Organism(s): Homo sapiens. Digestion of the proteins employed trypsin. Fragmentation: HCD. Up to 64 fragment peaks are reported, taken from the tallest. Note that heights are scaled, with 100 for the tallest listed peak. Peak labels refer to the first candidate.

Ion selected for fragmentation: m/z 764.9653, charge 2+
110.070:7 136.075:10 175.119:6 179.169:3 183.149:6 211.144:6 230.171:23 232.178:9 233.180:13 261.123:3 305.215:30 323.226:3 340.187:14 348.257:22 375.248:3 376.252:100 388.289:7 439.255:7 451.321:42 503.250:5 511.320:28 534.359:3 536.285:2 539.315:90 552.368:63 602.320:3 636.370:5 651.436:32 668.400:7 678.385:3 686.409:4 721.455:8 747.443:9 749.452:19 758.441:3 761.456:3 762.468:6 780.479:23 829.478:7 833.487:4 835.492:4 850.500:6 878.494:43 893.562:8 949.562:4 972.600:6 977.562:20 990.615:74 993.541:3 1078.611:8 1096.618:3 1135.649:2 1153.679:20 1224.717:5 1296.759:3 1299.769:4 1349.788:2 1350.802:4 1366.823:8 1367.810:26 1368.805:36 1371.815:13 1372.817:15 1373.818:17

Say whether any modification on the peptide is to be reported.
Yes. On the peptide: a TMTpro tag on the N-terminus and a TMTpro tag on K8.

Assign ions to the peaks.
451.32  y(1)
552.37  y(2)
651.44  y(3)
780.48  y(4)
893.56  y(5)
990.62  y(6)
1153.68  y(7)
376.25  b(1)
539.32  b(2)
636.37  b(3)
749.45  b(4)
878.49  b(5)
977.56  b(6)
1078.61  b(7)
534.36  y(2)-H2O
762.47  y(4)-H2O
972.60  y(6)-H2O
348.26  a(1)
511.32  a(2)
721.46  a(4)
850.50  a(5)
949.56  a(6)
183.15  internal PL-CO
211.14  internal PL
261.12  internal YP
340.19  internal PLE
439.26  internal PLEV
503.25  internal YPLE
136.08  immonium Y
305.22  cleaved tag

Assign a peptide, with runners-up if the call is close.
[TMTpro]-AYPLEVTK[TMTpro]
Estimated probability: 0.99

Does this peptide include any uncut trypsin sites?
It has none.